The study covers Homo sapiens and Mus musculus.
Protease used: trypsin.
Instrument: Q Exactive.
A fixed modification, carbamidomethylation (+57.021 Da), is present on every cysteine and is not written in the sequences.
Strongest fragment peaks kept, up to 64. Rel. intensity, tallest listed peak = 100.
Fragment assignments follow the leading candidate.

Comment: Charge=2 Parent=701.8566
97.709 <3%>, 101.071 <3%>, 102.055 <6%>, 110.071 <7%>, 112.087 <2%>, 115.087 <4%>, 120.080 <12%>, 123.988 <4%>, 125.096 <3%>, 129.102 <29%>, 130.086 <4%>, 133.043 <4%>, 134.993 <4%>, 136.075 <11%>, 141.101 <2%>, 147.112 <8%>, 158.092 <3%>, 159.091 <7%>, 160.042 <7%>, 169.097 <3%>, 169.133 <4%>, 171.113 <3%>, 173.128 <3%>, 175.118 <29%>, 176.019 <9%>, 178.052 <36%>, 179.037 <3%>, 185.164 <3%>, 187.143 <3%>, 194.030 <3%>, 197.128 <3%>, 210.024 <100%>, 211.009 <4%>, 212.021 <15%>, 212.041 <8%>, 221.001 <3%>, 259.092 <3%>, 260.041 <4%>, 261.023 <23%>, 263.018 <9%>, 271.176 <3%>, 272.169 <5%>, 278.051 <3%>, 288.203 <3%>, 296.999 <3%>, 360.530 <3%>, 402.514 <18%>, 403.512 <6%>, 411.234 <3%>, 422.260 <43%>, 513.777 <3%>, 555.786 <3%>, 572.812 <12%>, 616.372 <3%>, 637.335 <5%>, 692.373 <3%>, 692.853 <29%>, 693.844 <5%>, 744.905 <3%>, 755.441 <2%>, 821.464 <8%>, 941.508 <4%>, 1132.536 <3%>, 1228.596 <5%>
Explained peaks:
y1 +R 175.118
y2 +I 288.203
y5 +QSI 616.372
y7(2+) +AR 422.260
y9(2+) +WD 572.812
y10(2+) +E 637.335
b2 +EE 259.092
b10 1228.596
y1-NH3 158.092
y2-NH3 271.176
y8-NH3 941.508
a1 102.055
prec-H2O(2+) 692.853
imm Q 101.071
imm R-NH3 112.087
imm W 159.091
Sequences that fit:
#1 EEWDARQSIIR (0.99)
PTMs: none; Mass error: -1.0 ppm; Cleavages seen: 6 of 10; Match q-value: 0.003; Measured neutral mass: 1401.699 Da